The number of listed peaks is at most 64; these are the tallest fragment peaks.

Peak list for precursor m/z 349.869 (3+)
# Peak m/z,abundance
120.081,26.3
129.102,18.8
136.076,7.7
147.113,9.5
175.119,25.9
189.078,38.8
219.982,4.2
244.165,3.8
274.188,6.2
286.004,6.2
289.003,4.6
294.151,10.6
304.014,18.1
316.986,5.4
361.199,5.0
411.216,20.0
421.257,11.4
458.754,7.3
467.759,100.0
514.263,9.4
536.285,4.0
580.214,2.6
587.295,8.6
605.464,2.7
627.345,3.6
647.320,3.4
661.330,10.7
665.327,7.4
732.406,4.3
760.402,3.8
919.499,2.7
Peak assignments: 175.119 y1 +R | 274.188 y2 +V | 421.257 y3 +F | 536.285 y4 +D | 665.327 y5 +E | 411.216 y6++ +R | 467.759 y7++ +L | 627.345 b5 | 647.320 y5-H2O | 458.754 y7-H2O++ | 514.263 int(LRED) | 120.081 imm. F
Assignment: LLREDFVR (near certain, 99%)
Elemental formula: C47H78N14O13
Explained intensity: 57%
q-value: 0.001
Neutral mass: 1046.585 Da
Stretches of unproven order: none

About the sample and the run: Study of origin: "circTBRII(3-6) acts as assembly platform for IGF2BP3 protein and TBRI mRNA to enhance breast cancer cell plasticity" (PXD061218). The biological source of the sample is Homo sapiens. Conditions of this sample: strain: MDA-MB-231; material: cell lysate; extract: RNA pull-down with biotinylated antisense probe, on-bead tryptic digest. The proteins had been digested by trypsin. Acquired on Orbitrap Exploris 480 with HCD.